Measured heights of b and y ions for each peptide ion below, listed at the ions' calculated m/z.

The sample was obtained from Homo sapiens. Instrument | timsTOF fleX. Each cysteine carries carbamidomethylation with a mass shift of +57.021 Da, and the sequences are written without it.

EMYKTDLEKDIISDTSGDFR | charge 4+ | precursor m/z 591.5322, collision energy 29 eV
322.187,18% "y2"
437.214,54% "y3"
494.236,76% "y4"
555.775,39% "y10++"
581.268,100% "y5"
627.290,34% "b10++"
653.296,5% "b5"
682.315,46% "y6"
683.832,39% "b11++"
768.323,16% "b6"
797.342,27% "y7"
841.403,26% "b14++"
855.913,52% "y15++"
881.407,14% "b7"
884.374,19% "y8"
997.458,17% "y9"
1010.450,10% "b8"
1253.572,19% "b10"

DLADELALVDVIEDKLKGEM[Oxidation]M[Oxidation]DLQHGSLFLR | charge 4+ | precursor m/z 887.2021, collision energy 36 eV
300.155,35% "b3"
415.182,37% "b4"
435.271,41% "y3"
544.225,79% "b5"
657.309,93% "b6"
692.409,23% "y6"
728.346,75% "b7"
829.468,31% "y7"
833.390,35% "y14++"
841.430,48% "b8"
940.499,48% "b9"
1075.540,100% "y18++"
1107.564,40% "b20++"
1196.604,52% "y20++"

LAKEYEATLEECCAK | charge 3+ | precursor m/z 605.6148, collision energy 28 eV
334.131,49% "y5++"
367.690,85% "b6++"
378.181,28% "y3"
453.732,100% "b8++"
455.194,50% "y7++"
505.718,59% "y8++"
510.274,46% "b9++"
538.211,56% "y4"
541.236,64% "y9++"
574.795,70% "b10++"
605.329,9% "b5"
667.254,94% "y5"
734.372,47% "b6"
751.811,64% "y12++"
796.296,80% "y6"
805.409,52% "b7"
815.858,64% "y13++"
851.377,44% "y14++"
906.457,63% "b8"
909.380,56% "y7"
1010.428,39% "y8"
1019.541,12% "b9"
1081.465,39% "y9"

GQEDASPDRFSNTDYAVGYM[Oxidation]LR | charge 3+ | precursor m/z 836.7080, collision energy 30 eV
377.699,44% "y6++"
435.238,23% "y3"
501.194,60% "b5"
552.241,77% "b10++"
588.226,98% "b6"
595.757,41% "b11++"
598.302,37% "y4"
652.779,34% "b12++"
655.323,62% "y5"
659.808,52% "y11++"
703.303,52% "b13++"
703.324,50% "y12++"
754.392,100% "y6"
760.816,58% "b14++"
776.859,53% "y13++"
825.429,47% "y7"
842.348,40% "b15++"
877.866,99% "b16++"
927.400,40% "b17++"
955.911,51% "b18++"
956.407,73% "b9"
960.949,65% "y16++"
988.492,53% "y8"
1004.465,58% "y17++"
1037.443,41% "b19++"
1039.984,37% "y18++"
1097.497,46% "y19++"
1103.475,20% "b10"
1103.519,8% "y9"
1110.961,35% "b20++"
1162.018,46% "y20++"
1167.503,24% "b21++"
1190.507,15% "b11"
1204.567,30% "y10"
1520.625,48% "b14"

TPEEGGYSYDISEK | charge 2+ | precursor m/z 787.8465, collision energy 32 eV
457.193,58% "b4"
514.214,61% "b5"
571.236,51% "b6"
591.298,16% "y5"
734.299,82% "b7"
841.394,100% "y7"
1061.479,13% "y9"
1118.500,64% "y10"
1376.585,79% "y12"

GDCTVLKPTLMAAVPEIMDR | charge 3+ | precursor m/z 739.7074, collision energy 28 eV
380.687,50% "y6++"
430.221,62% "y7++"
533.202,52% "b5"
534.270,46% "y4"
543.287,81% "b10++"
644.325,83% "b12++"
646.286,46% "b6"
663.313,43% "y5"
679.844,99% "b13++"
729.378,46% "b14++"
760.366,100% "y6"
774.381,40% "b7"
786.418,27% "y14++"
842.960,42% "y15++"
859.434,41% "y7"
930.471,9% "y8"
943.018,16% "y17++"
1001.508,18% "y9"
1085.566,42% "b10"
1358.681,19% "b13"
1457.749,10% "b14"

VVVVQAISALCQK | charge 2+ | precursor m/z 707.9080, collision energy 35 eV
298.213,47% "b3"
397.281,32% "b4"
435.202,43% "y3"
525.340,34% "b5"
548.286,60% "y4"
596.377,54% "b6"
619.323,24% "y5"
706.355,100% "y6"
709.461,18% "b7"
796.493,21% "b8"
819.439,44% "y7"
890.476,49% "y8"
980.614,31% "b10"
1018.535,37% "y9"
1117.603,33% "y10"
1216.672,25% "y11"

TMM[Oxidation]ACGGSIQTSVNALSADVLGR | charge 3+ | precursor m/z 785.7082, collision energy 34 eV
232.140,33% "y2"
380.131,19% "b3"
444.293,9% "y4"
451.168,18% "b4"
559.320,31% "y5"
611.199,43% "b5"
630.357,23% "y6"
651.854,27% "y13++"
668.220,23% "b6"
715.884,26% "y14++"
717.389,100% "y7"
725.242,45% "b7"
772.426,40% "y15++"
812.274,38% "b8"
815.942,37% "y16++"
830.473,23% "y8"
872.963,21% "y18++"
901.510,25% "y9"
925.358,22% "b9"
1015.553,50% "y10"
1053.416,29% "b10"
1114.621,16% "y11"
1154.464,23% "b11"
1201.654,12% "y12"
1241.496,10% "b12"
1302.701,5% "y13"
1340.564,9% "b13"
1525.644,14% "b15"

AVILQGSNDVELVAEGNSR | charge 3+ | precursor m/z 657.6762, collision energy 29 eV
284.197,72% "b3"
376.194,28% "y3"
397.281,42% "b4"
433.215,63% "y4"
525.340,50% "b5"
562.258,94% "y5"
633.295,94% "y6"
669.393,31% "b7"
723.845,76% "y14++"
732.363,100% "y7"
787.874,44% "y15++"
844.416,33% "y16++"
845.448,18% "y8"
898.463,17% "b9"
900.958,46% "y17++"
974.490,96% "y9"
997.531,48% "b10"
1126.574,46% "b11"
1239.658,24% "b12"

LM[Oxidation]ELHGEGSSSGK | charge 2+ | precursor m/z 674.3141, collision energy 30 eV
390.169,51% "b3"
503.253,69% "b4"
640.312,67% "b5"
651.294,69% "y7"
708.316,82% "y8"
845.375,16% "y9"
958.459,100% "y10"
1087.501,69% "y11"
1201.515,84% "b12"

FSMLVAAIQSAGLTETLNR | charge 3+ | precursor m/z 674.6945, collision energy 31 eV
366.148,13% "b3"
367.196,29% "y6++"
402.246,12% "y3"
423.738,17% "y7++"
452.248,14% "y8++"
479.232,12% "b4"
487.767,15% "y9++"
503.294,34% "y4"
578.301,27% "b5"
595.312,23% "y11++"
632.336,80% "y5"
649.338,14% "b6"
651.854,33% "y12++"
720.375,43% "b7"
722.891,16% "y14++"
733.384,100% "y6"
772.426,20% "y15++"
828.968,13% "y16++"
833.459,20% "b8"
846.468,64% "y7"
894.488,11% "y17++"
903.489,79% "y8"
938.004,16% "y18++"
961.518,13% "b9"
974.527,35% "y9"
1048.550,4% "b10"
1061.559,49% "y10"
1176.608,3% "b12"
1189.617,29% "y11"
1302.701,8% "y12"
1373.738,12% "y13"
1444.775,2% "y14"
1543.844,2% "y15"

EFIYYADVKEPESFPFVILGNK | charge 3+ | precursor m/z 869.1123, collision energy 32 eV
277.118,28% "b2"
390.202,59% "b3"
431.261,54% "y4"
444.271,96% "y8++"
517.805,47% "y9++"
544.345,38% "y5"
553.266,59% "b4"
629.803,44% "b10++"
643.414,21% "y6"
674.369,58% "y12++"
716.329,19% "b5"
786.367,53% "b13++"
787.366,60% "b6"
790.482,58% "y7"
852.472,75% "y15++"
859.901,98% "b14++"
887.535,55% "y8"
902.393,8% "b7"
909.985,19% "y16++"
945.504,100% "y17++"
1001.461,19% "b8"
1027.036,86% "y18++"
1108.567,44% "y19++"
1121.635,48% "y10"
1165.109,28% "y20++"
1258.599,20% "b10"
1347.731,47% "y12"

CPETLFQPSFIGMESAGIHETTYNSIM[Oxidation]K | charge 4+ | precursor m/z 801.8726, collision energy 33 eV
387.133,57% "b3"
407.232,8% "y3"
487.237,59% "y8++"
488.181,14% "b4"
494.264,14% "y4"
601.265,38% "b5"
608.307,21% "y5"
676.829,59% "y11++"
740.859,56% "y13++"
748.333,58% "b6"
784.375,71% "y14++"
848.896,44% "y15++"
872.418,13% "y7"
876.392,67% "b7"
914.416,74% "y16++"
942.927,100% "y17++"
973.445,33% "b8"
973.466,45% "y8"
999.469,80% "y18++"
1060.477,13% "b9"
1073.003,35% "y19++"
1102.509,21% "y9"
1116.509,46% "b20++"
1116.519,63% "y20++"
1165.046,55% "y21++"
1167.032,13% "b21++"
1207.545,16% "b10"
1320.629,30% "b11"
1567.742,35% "y14"

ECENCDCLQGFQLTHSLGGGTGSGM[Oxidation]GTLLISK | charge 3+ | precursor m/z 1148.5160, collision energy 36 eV
347.229,82% "y3"
460.313,8% "y4"
676.348,90% "y15++"
731.466,26% "y7"
952.001,47% "y20++"
1022.555,22% "y10"
1079.577,8% "y11"
1081.338,44% "b8"
1103.951,30% "b19++"
1180.624,37% "y12"
1182.105,50% "y24++"
1211.496,100% "b22++"
1238.647,50% "y25++"
1318.662,83% "y26++"
1376.176,35% "y27++"
1413.487,25% "b11"
1577.734,41% "y30++"